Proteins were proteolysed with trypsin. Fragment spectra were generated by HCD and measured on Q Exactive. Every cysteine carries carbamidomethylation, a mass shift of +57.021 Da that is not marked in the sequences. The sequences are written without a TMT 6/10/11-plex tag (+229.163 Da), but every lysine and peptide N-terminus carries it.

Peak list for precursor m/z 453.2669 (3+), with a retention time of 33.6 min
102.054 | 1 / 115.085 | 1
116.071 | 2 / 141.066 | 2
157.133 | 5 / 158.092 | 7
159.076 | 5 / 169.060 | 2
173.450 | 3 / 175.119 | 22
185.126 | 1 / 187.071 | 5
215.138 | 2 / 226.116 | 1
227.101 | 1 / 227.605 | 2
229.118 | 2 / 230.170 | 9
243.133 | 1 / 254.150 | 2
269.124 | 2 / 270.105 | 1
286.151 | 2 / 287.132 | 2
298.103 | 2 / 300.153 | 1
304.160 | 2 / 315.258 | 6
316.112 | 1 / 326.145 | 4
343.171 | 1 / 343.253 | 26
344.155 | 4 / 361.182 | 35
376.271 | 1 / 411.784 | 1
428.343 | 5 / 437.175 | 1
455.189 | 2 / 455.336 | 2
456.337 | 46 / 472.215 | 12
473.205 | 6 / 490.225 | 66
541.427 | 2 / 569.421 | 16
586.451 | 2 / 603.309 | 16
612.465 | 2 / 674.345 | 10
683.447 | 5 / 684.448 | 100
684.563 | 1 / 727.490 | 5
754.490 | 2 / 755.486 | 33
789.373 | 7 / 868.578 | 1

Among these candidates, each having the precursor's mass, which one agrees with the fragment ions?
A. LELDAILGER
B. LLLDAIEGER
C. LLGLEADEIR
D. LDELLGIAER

LLLDAIEGER, choice B.

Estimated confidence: 0.99
Peak labels:
| m/z | ion |
|---|---|
| 684.448 | b4 |
| 490.225 | y4 |
| 456.337 | b2 |
| 361.182 | y3 |
| 755.486 | b5 |
| 343.253 | b1 |
| 175.119 | y1 |
| 603.309 | y5 |
| 569.421 | b3 |
| 472.215 | y4-H2O |
| 674.345 | y6 |
| 230.170 | tag ion |
| 789.373 | y7 |
| 158.092 | y1-NH3 |
| 315.258 | a1 |
| 727.490 | a5 |
| 157.133 | internal AI-CO |
| 187.071 | internal DA |
| 159.076 | internal DA-CO |
| 428.343 | a2 |
| 344.155 | y3-NH3 |
| 304.160 | y2 |
| 541.427 | a3 |
| 287.132 | y2-NH3 |
| 215.138 | internal IE-CO |
| 286.151 | y2-H2O |
| 229.118 | internal LD |
| 298.103 | internal EGE-H2O |
| 343.171 | y3-H2O |
| 300.153 | internal LDA |
| 102.054 | E immonium |
| 316.112 | internal EGE |
| 185.126 | internal AI |
| 243.133 | internal IE |